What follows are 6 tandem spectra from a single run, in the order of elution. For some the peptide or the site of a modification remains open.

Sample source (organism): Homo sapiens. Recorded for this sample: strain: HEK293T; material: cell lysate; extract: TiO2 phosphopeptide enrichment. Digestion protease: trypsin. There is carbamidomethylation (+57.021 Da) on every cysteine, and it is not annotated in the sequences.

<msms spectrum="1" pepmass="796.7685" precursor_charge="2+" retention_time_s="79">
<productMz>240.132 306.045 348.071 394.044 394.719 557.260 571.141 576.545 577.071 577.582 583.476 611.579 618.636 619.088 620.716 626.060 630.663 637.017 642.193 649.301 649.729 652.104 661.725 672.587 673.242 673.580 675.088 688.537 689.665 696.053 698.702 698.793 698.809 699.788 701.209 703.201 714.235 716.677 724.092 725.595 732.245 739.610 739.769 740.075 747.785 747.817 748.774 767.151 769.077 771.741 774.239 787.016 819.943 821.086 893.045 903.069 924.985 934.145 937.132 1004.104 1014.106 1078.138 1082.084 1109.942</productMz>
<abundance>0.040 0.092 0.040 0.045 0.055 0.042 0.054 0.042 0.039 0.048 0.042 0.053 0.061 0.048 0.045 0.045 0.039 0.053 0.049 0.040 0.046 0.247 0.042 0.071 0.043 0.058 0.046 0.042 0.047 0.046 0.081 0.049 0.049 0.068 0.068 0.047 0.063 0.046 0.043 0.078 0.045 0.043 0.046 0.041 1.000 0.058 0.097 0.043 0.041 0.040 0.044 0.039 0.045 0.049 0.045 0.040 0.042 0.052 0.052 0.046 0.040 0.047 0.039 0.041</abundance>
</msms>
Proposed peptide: GDY[Phospho]Y[Phospho]EAHQMYR
Confidence in the match: 45%
Runners-up: GDYY[Phospho]EAHQMY[Phospho]R, 10%
Localization is not certain.
Annotation (best match): {"701.21": "b10-NH3^2", "747.79": "parent-H3PO4^2"}

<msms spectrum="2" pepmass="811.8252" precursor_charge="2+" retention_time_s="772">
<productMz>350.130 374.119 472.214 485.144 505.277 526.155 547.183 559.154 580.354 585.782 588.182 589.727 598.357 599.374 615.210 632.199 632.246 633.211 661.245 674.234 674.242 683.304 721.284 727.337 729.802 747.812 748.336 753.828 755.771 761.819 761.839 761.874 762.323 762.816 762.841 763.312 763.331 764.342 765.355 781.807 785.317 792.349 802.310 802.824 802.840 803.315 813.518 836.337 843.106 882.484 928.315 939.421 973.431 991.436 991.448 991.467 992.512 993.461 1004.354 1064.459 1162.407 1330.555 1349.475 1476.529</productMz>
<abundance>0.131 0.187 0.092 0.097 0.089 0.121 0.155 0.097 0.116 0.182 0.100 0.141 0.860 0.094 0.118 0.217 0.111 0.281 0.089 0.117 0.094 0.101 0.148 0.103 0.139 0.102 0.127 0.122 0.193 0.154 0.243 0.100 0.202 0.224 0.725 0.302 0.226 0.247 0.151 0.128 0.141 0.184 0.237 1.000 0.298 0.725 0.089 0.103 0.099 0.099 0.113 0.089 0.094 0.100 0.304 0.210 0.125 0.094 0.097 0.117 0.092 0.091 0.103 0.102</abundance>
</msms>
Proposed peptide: EEDEEPES[Phospho]PPEKK
Confidence in the match: 90%
Annotation: {"374.12": "b3", "485.14": "b4-H2O", "580.35": "y5-H2O", "598.36": "y5", "632.20": "b5", "748.34": "y6-NH3", "762.84": "parent-H3PO4^2", "765.36": "y6", "802.82": "parent-H2O^2", "803.32": "parent-NH3^2", "973.43": "y8-H2O", "991.45": "y8", "1476.53": "b12"}

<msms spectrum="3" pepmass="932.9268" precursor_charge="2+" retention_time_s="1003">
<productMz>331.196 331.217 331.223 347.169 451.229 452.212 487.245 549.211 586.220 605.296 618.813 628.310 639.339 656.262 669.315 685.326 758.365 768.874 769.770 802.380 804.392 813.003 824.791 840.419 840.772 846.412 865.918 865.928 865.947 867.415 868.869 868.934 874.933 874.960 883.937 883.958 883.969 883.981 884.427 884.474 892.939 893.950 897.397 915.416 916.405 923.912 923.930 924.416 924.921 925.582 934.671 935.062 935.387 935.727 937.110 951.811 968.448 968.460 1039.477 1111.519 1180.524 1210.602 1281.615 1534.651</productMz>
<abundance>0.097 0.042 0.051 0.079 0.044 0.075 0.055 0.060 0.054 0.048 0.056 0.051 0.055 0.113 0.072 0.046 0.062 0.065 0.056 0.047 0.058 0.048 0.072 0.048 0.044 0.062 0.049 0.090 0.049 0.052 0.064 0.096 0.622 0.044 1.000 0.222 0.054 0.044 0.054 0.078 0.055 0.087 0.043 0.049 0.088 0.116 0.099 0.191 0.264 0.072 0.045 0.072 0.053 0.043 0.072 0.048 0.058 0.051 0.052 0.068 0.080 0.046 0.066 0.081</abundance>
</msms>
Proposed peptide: GEAAAERPGEAAVASS[Phospho]PSK
Confidence in the match: 70%
Runners-up: GEAAAERPGEAAVAS[Phospho]SPSK, 20%
Localization is not certain.
Annotation (best match): {"331.20": "y3", "487.25": "y5-H3PO4", "605.30": "b13^2", "656.26": "y6", "685.33": "b7", "883.94": "parent-H3PO4^2", "897.40": "y9", "923.91": "parent-H2O^2", "924.42": "parent-NH3^2", "924.92": "parent-NH3^2 M+1", "968.45": "b10", "1039.48": "b11", "1180.52": "y12", "1534.65": "b16"}

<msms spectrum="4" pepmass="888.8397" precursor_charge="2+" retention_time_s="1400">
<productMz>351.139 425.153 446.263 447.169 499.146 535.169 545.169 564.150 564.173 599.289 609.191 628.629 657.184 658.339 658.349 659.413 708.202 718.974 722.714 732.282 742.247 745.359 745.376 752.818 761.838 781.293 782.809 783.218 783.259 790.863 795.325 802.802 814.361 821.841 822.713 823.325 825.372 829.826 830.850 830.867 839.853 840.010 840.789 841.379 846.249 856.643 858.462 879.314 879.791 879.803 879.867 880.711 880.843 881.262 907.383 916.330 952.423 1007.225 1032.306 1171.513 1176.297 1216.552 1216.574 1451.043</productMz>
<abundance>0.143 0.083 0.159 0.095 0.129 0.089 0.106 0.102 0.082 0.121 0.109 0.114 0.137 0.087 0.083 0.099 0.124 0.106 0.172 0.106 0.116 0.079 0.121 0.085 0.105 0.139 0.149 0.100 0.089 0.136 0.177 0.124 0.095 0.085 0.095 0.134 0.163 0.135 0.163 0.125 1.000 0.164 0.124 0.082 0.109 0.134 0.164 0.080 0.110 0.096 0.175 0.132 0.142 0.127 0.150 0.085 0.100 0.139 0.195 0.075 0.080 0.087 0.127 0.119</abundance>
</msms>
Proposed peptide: S[Phospho]SGHS[Phospho]SSELSPDAVEK
Confidence in the match: 20%
Runners-up: SSGHS[Phospho]S[Phospho]SELSPDAVEK, 15%; SS[Phospho]GHS[Phospho]SSELSPDAVEK, 10%; S[Phospho]SGHSS[Phospho]SELSPDAVEK, 10%
Localization is not certain.
Annotation (best match): {"351.14": "b4-H3PO4", "446.26": "y4", "658.34": "y6", "745.38": "y7", "752.82": "y14-H2O^2", "761.84": "y14^2", "839.85": "parent-H3PO4^2", "858.46": "y8", "1032.31": "b9"}

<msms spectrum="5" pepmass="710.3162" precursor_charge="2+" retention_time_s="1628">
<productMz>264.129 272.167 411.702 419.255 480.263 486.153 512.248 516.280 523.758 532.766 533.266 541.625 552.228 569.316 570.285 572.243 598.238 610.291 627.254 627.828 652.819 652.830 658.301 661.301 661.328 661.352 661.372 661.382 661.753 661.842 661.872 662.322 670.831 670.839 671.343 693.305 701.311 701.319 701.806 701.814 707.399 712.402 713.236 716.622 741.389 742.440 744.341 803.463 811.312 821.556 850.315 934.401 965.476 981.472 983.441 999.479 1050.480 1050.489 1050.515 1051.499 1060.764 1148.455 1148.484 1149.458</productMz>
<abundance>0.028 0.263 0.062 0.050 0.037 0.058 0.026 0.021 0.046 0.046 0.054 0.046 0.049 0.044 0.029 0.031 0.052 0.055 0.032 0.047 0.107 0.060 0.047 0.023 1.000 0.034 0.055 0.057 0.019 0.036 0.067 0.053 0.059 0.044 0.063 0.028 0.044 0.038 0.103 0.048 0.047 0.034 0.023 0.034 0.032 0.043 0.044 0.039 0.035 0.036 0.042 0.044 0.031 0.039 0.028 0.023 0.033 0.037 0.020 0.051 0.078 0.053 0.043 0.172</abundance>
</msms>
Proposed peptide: none found

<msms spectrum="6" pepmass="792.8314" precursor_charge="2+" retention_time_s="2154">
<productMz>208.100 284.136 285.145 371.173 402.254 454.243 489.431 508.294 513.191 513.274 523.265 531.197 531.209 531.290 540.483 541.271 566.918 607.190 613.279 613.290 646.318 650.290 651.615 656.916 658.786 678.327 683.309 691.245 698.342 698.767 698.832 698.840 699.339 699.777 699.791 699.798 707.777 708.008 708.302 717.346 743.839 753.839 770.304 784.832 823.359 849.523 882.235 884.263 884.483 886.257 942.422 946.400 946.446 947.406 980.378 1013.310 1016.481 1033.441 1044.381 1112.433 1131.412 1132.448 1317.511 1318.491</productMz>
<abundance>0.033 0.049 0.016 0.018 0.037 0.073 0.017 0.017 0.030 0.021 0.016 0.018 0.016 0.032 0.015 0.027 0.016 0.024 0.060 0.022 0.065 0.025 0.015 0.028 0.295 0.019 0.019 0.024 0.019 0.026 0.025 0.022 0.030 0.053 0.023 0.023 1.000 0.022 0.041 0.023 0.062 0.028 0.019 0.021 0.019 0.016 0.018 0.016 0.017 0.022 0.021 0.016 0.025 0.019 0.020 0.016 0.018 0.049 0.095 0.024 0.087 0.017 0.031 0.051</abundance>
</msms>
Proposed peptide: GLPWSCS[Phospho]ADEVQR
Confidence in the match: 98%
Annotation: {"371.17": "int. PWS", "454.24": "b4", "513.27": "y4-H2O", "523.27": "b5-H2O", "531.20": "int. PWSC", "531.29": "y4", "541.27": "b5", "646.32": "y5", "658.79": "y11-H3PO4^2", "683.31": "b6-H2O", "698.77": "y11-H2O^2", "699.34": "y6-H2O", "707.78": "y11^2", "717.35": "y6", "743.84": "parent-H3PO4^2", "946.40": "y8-H3PO4", "947.41": "y8-H3PO4 M+1", "1033.44": "y9-H3PO4", "1044.38": "y8", "1131.41": "y9", "1317.51": "y10"}